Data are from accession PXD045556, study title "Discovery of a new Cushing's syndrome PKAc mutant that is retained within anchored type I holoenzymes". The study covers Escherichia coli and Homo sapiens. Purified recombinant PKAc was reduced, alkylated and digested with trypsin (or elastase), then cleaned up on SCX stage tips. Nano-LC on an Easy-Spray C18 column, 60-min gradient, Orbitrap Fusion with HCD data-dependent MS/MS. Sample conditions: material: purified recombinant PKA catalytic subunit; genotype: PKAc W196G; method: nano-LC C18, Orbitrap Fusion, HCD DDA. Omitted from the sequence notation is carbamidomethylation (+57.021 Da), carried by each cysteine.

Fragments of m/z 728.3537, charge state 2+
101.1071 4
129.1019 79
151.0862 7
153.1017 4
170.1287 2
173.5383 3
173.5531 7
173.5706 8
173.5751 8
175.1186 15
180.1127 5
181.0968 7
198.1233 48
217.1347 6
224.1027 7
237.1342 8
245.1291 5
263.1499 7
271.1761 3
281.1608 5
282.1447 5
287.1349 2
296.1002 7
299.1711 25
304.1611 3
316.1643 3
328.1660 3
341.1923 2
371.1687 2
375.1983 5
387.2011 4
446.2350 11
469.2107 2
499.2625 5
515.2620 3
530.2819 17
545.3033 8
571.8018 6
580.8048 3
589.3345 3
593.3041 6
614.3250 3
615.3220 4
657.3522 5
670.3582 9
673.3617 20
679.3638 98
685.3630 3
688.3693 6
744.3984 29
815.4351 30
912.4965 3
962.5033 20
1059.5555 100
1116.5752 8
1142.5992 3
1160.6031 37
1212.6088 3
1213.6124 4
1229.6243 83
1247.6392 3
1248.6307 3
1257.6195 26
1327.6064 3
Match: KS[Phospho]TPFAAQVAAER (confidence 60%) / KST[Phospho]PFAAQVAAER (confidence 40%)
Too few site-determining ions to place the modification firmly.
Neutral mass: 1454.693 Da
What each peak is, assuming the first:
* 101.1071 = a1
* 175.1186 = y1
* 198.1233 = b2-H3PO4
* 217.1347 = internal PF-CO
* 245.1291 = internal PF
* 287.1349 = y2-NH3
* 296.1002 = b2
* 299.1711 = b3-H3PO4
* 304.1611 = y2
* 316.1643 = internal PFA
* 375.1983 = y3
* 387.2011 = internal PFAA
* 446.2350 = y4
* 515.2620 = internal PFAAQ
* 530.2819 = y10^2
* 545.3033 = y5
* 571.8018 = y11-H2O^2
* 580.8048 = y11^2
* 614.3250 = b6-H3PO4
* 615.3220 = y12-H3PO4^2
* 673.3617 = y6
* 679.3638 = parent-H3PO4^2
* 685.3630 = b7-H3PO4
* 744.3984 = y7
* 815.4351 = y8
* 912.4965 = b9-H3PO4
* 962.5033 = y9
* 1059.5555 = y10
* 1142.5992 = y11-H2O
* 1160.6031 = y11
* 1229.6243 = y12-H3PO4
* 1327.6064 = y12